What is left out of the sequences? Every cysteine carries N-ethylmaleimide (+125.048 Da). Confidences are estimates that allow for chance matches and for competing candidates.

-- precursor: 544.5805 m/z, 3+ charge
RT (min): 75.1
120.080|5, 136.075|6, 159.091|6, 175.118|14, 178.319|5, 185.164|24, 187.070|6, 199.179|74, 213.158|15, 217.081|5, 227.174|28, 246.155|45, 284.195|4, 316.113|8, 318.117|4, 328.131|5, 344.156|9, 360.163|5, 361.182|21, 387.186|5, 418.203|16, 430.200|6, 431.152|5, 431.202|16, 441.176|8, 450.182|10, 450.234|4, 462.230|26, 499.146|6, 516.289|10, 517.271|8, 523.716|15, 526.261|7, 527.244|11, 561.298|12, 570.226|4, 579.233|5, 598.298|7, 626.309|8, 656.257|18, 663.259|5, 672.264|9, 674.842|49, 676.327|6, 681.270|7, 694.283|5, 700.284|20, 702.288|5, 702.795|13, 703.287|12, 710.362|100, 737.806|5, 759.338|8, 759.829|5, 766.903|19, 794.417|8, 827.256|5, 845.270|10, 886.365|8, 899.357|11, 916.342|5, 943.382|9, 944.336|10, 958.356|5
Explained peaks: 175.12: y1; 246.16: y2; 361.18: y3; 462.23: y4; 561.30: y5; 700.28: y6; 886.37: y7; 943.38: y8; 703.29: y12 2+; 759.83: y13 2+; 227.17: b2; 344.16: y3-NH3; 694.28: y12-H2O 2+; 199.18: a2; 316.11: int. ADE; 387.19: int. VTDA; 120.08: immonium F; 159.09: immonium W
Assignment: ILADEFGWDVTDAR + an aluminium ion in place of three protons (+23.958 Da) (site open)
Conf.: fairly confident, 90%

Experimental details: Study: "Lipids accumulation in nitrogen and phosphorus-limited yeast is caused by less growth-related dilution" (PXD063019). Organisms in this study: Yarrowia lipolytica and Rhodotorula toruloides. Experimental condition: strain: IFO0880; material: cells; method: label-free data-dependent acquisition, Orbitrap Fusion Lumos. Peptides were produced with trypsin as the protease. Peptides were fragmented with HCD.